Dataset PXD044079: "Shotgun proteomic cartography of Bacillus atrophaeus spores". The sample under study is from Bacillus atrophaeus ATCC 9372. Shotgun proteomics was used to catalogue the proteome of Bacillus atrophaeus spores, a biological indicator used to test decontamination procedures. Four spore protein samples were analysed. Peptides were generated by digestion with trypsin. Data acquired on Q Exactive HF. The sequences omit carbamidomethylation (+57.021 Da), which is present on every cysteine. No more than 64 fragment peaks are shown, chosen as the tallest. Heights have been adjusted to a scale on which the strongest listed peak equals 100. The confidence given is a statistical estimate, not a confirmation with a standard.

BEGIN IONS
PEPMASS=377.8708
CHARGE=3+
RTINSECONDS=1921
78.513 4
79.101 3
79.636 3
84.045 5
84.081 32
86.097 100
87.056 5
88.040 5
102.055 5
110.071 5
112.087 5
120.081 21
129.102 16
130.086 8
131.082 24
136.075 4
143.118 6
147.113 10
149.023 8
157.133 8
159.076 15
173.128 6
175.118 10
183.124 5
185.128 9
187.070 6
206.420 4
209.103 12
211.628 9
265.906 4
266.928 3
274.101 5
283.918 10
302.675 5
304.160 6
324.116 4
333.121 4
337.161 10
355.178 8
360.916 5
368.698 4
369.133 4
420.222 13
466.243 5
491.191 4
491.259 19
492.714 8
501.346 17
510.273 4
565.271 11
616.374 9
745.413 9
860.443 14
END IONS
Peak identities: y1+ = 147.113; y4+ = 501.346; y5+ = 616.374; y6+ = 745.413; y7+ = 860.443; y8++ = 466.243; y1-H2O+ = 129.102; y1-NH3+ = 130.086; a2+ = 173.128; internal SAD = 274.101; Imm-E-H2O = 84.045; Imm-K-NH3 = 84.081; Imm-L/I = 86.097; Imm-D = 88.040; Imm-E = 102.055; Imm-R-NH3 = 112.087
Top candidate: ISADEDVRVK (prob. 99%)
Calculated monoisotopic mass: 1130.5932 Da; Precursor error: -2.3 ppm; Bonds covered: 6 of 9; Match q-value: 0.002; Protein: Ribonucleoside-diphosphate reductase (BATR1942_06500, A0ABM5LWL8); Protein positions: 267-276; Species: Bacillus atrophaeus